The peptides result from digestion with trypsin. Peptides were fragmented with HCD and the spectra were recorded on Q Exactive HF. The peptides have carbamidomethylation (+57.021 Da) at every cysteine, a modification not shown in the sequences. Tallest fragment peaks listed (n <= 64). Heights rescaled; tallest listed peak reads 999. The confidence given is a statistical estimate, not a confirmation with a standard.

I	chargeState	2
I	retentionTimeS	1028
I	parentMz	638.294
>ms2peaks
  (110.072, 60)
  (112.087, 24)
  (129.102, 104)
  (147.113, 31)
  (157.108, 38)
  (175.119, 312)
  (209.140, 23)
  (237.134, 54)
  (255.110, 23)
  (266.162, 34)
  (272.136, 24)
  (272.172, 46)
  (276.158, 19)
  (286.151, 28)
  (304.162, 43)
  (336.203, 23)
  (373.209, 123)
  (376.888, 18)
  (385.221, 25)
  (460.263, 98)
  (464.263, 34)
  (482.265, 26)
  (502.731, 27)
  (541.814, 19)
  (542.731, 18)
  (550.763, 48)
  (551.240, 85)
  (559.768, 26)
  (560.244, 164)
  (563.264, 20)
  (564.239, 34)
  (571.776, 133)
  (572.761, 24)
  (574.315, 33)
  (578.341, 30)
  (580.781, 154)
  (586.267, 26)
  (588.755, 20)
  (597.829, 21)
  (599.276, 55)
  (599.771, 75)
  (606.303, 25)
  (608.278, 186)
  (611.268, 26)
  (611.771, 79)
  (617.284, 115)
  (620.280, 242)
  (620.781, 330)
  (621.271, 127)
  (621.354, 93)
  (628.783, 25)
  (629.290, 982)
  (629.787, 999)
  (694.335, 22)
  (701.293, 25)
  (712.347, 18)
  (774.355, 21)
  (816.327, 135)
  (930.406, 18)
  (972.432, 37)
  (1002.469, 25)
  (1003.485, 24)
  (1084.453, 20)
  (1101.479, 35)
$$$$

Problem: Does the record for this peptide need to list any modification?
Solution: No, none.

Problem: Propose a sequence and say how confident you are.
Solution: DRYEHDRER, 0.99

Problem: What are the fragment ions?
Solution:
mz,ion
175.119,y1
304.162,y2
460.263,y3
712.347,y5
502.731,y7²⁺
580.781,y8²⁺
272.136,b2
564.239,b4
701.293,b5
816.327,b6
972.432,b7
1101.479,b8
551.240,b8²⁺
157.108,y1-H2O
286.151,y2-H2O
694.335,y5-H2O
571.776,y8-H2O²⁺
255.110,b2-NH3
1084.453,b8-NH3
542.731,b8-NH3²⁺
629.290,precursor-H2O²⁺
629.787,precursor-NH3²⁺
110.072,H immonium
112.087,R-NH3 immonium

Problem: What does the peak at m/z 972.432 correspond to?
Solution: It is b7 at m/z 972.432: the first 7 residues (DRYEHDR), charge 1+.

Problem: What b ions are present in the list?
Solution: b2, b4, b5, b6, b7 and b8.

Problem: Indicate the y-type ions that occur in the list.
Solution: y1, y2, y3, y5, y7 and y8.